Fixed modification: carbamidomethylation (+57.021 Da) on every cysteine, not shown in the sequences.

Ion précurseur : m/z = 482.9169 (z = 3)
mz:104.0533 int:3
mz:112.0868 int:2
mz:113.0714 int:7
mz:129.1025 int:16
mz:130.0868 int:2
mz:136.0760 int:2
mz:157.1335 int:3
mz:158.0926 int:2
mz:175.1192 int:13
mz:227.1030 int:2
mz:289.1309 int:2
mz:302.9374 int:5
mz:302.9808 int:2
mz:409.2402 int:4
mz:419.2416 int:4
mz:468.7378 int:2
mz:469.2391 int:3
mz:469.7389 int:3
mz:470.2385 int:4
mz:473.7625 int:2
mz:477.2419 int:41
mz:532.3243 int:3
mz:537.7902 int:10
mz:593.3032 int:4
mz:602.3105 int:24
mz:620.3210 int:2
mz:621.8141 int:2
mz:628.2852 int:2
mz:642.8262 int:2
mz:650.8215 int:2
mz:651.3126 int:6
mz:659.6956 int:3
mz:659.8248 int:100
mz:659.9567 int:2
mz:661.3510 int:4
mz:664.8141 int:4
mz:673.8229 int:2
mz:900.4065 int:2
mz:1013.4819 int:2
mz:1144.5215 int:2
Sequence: KDEQEREILMR
Confidence: near certain, 99%
Modifications: none
Bond coverage: 8 of 10
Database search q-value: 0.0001
Species: Homo sapiens
Residues whose order the peaks leave open: R6-E7, L9-M10
Annotated peaks: 175.1192 -> y1 | 419.2416 -> y3 | 532.3243 -> y4 | 409.2402 -> y6++ | 473.7625 -> y7++ | 537.7902 -> y8++ | 602.3105 -> y9++ | 659.8248 -> y10++ | 158.0926 -> y1-NH3 | 289.1309 -> y2-NH3 | 593.3032 -> y9-H2O++ | 650.8215 -> y10-H2O++ | 651.3126 -> y10-NH3++ | 227.1030 -> b2-NH3 | 477.2419 -> parent-NH3+++ | 104.0533 -> Imm-M | 112.0868 -> Imm-R-NH3

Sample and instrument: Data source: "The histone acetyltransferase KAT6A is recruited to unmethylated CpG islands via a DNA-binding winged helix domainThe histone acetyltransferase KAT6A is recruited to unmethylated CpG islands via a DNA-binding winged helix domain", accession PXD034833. Source organism: Homo sapiens. Experimental condition: strain: HEK293; material: cells; extract: FLAG immunoprecipitation. Cleavage enzyme: trypsin. MS instrument: Q Exactive HF | fragmentation: HCD.